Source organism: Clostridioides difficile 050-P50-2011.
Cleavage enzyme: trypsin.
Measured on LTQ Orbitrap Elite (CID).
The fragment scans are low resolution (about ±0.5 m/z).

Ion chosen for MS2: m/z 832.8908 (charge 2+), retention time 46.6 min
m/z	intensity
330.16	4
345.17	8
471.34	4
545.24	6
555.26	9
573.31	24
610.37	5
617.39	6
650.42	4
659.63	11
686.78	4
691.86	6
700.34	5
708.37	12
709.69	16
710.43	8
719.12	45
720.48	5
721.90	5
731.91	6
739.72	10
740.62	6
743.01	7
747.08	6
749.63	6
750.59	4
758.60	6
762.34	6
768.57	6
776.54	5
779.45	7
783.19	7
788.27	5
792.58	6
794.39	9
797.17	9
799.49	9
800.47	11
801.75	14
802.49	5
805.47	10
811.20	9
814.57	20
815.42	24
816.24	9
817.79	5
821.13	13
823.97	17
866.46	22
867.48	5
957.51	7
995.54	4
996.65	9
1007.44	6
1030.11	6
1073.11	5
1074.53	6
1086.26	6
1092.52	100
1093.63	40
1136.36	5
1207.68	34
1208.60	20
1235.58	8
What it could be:
- VETQDPEGTYDALAR - 99%
PTMs: none | Chemical formula: C70H109N19O28 | Mass error: -1.1 ppm | Share of listed intensity explained: 50% | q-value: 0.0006 | Residues the ladder does not order: V1-E2, G8-T9, Y10-D11, A12-R15
Assigned peaks: 1092.52 is y10, 719.12 is y13(2+), 1093.63 is y10 13C, 1207.68 is y11, 573.31 is b5, 866.46 is y8, 1208.60 is y11 13C, 823.97 is prec-H2O(2+), 708.37 is y6, 555.26 is b5-H2O, 799.49 is b7, 1235.58 is b11, 957.51 is b9, 1074.53 is y10-H2O, 867.48 is y8 13C, 995.54 is y9, 330.16 is b3